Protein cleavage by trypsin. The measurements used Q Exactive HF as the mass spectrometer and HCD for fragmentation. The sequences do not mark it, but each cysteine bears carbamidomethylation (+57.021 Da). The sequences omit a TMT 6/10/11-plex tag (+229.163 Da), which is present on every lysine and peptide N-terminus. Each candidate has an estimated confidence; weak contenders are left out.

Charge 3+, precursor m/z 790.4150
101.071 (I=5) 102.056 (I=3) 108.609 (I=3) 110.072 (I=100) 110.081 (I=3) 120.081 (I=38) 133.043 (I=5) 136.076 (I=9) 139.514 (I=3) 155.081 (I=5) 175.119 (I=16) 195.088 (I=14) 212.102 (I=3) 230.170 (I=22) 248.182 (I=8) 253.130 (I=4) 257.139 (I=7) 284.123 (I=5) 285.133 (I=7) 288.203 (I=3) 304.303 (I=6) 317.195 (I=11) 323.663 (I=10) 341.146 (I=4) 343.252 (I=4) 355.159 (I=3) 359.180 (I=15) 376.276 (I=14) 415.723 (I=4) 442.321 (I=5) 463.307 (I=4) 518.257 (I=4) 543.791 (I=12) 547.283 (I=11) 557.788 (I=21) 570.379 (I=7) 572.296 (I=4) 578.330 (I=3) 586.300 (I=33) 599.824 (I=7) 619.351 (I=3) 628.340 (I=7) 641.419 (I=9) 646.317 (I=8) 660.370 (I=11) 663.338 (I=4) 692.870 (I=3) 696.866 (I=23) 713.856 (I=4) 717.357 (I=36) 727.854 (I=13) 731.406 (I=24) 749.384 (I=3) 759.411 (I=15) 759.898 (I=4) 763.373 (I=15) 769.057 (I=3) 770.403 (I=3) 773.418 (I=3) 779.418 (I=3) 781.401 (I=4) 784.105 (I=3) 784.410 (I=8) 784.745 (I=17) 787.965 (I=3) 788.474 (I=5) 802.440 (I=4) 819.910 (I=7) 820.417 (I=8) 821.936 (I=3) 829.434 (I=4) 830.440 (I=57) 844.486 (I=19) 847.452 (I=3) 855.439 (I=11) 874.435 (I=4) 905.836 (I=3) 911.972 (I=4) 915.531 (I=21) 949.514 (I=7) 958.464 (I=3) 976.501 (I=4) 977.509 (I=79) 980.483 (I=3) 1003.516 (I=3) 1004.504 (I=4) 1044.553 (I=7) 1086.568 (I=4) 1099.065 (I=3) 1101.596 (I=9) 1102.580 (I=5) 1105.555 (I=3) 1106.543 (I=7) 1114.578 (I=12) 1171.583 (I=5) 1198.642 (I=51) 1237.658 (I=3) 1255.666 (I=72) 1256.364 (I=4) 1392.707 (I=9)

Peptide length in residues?
20 amino acid residues.

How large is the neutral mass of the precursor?
The neutral mass is 2368.223 Da, from (m/z − 1.00728) × 3.

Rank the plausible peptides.
CQQALFHGPGEALALTEAAR, probability 99%

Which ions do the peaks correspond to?
y1+ +R (175.119), y3+ +AA (317.195), y5+ +TE (547.283), y6+ +L (660.370), y7+ +A (731.406), y8+ +L (844.486), y9+ +A (915.531), y10+ +E (1044.553), y11+ +G (1101.596), y12+ +P (1198.642), y12++ (599.824), y13+ +G (1255.666), y13++ (628.340), y14+ +H (1392.707), y14++ (696.866), y15++ +F (770.403), b2+ +CQ (518.257), b3+ +Q (646.317), b4+ +A (717.357), b5+ +L (830.440), b6+ +F (977.509), b7+ +H (1114.578), b7++ (557.788), b8+ +G (1171.583), b8++ (586.300), b10++ +PG (663.338), b11++ +E (727.854), b12++ +A (763.373), b13++ +L (819.910), b14++ +A (855.439), b15++ +L (911.972), y13-H2O+ (1237.658), a5+ (802.440), a6+ (949.514), a7+ (1086.568), precursor-H2O+++ (784.410), precursor-NH3+++ (784.745), GP internal (155.081), HG internal (195.088), GPG internal (212.102), FH-CO internal (257.139), PGE internal (284.123), FH internal (285.133), GPGE internal (341.146), PGEA internal (355.159), immonium Q (101.071), immonium E (102.056), immonium H (110.072), immonium F (120.081), immonium C(cam) (133.043), cleaved tag (230.170), b13++ 13C (820.417)

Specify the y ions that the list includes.
y1, y3, y5, y6, y7, y8, y9, y10, y11, y12, y13, y14 and y15.